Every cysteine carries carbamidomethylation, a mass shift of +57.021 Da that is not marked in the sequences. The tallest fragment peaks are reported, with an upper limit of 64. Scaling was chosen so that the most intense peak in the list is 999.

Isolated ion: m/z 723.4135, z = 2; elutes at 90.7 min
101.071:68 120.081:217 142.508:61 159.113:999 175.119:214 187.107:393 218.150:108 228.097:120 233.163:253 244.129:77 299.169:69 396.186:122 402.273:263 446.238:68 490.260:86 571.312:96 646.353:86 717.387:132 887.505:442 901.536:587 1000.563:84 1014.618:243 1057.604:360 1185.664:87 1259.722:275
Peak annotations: 175.119 y1 | 490.260 y4 | 646.353 y6 | 717.387 y7 | 887.505 y9 | 1000.563 y10 | 1185.664 y12 | 446.238 b4 | 1057.604 b11 | 571.312 y5-18 | 233.163 a2 | 299.169 int(IQG) | 101.071 Imm-Q | 120.081 Imm-F
Peptide candidates: {"FIQGLGLAGVTVDR": "90%"}
Modifications: none; Formula: C65H108N18O19; Theoretical neutral mass: 1444.8038 Da; Mass error: +6.0 ppm; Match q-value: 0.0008; Protein match: 50S ribosomal protein L20 (rplT, A0ACD4B9R3); Residues: 79-92; Measured neutral mass: 1444.812 Da
Further peaks fit a co-eluting peptide: SVGSTLGLDTIALAK, 2+, precursor 723.41. Ions: 187.107 b2 | 218.150 y2 | 244.129 b3 | 402.273 y4 | 901.536 y9 | 1014.618 y10 | 1259.722 y13

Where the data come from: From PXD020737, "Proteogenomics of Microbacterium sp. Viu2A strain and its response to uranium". The sample comes from Microbacterium sp. Sample conditions: strain: Viu2A. Digested with trypsin. The peptides were measured on Q Exactive HF.